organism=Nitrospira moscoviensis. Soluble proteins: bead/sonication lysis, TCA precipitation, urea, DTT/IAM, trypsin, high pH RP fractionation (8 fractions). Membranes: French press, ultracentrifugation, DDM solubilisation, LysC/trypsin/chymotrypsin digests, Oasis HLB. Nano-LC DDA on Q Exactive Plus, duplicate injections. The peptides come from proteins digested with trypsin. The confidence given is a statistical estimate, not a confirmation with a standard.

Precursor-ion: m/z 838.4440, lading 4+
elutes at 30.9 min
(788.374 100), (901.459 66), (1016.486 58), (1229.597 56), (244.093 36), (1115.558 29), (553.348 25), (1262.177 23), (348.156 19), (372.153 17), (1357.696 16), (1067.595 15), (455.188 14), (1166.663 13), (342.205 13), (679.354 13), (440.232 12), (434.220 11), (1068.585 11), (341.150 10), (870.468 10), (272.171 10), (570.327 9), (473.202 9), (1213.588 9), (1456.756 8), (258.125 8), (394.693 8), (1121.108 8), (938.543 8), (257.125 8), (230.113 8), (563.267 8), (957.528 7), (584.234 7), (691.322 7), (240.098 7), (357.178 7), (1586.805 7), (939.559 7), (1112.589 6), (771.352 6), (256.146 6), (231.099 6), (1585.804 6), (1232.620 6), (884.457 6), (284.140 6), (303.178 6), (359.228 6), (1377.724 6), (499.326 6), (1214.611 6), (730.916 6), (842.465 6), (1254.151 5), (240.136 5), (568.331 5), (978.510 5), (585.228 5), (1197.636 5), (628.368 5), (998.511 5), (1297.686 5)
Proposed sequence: IIDQQTEPWGVKVTAVEVKNVDLPQEMQR
Reliability: 99%
Mods: none
Mass error: +3.8 ppm
Matched intensity: 67%
Backbone bonds with an ion: 15 of 28
Protein match: Protein QmcA (NITMOv2_0375, A0A0K2G754)
Species: Nitrospira moscoviensis
Observed mass: 3349.747 Da
Order taken from the database: I1-D3, Q4-E7, P8-K12, V13-V16, Q28-R29
Identified fragments:
* 788.374 = y6
* 901.459 = y7
* 1016.486 = y8
* 1229.597 = y10
* 244.093 = int DQ
* 1115.558 = y9
* 1262.177 = y22 2+
* 372.153 = int DQQ
* 1357.696 = y11
* 342.205 = b3
* 679.354 = y11 2+
* 440.232 = int PWGV
* 434.220 = y3
* 473.202 = int DQQT
* 1456.756 = y12
* 394.693 = y6 2+
* 257.125 = int QQ
* 230.113 = int QT
* 563.267 = y4
* 691.322 = y5
* 357.178 = int IDQ
* 1586.805 = y13 isotope
* 771.352 = y6-NH3
* 256.146 = int PW-CO
* 231.099 = int TE
* 1585.804 = y13
* 284.140 = int PW
* 303.178 = y2
* 1377.724 = b12-H2O
* 568.331 = int PWGVK
* 978.510 = y17 2+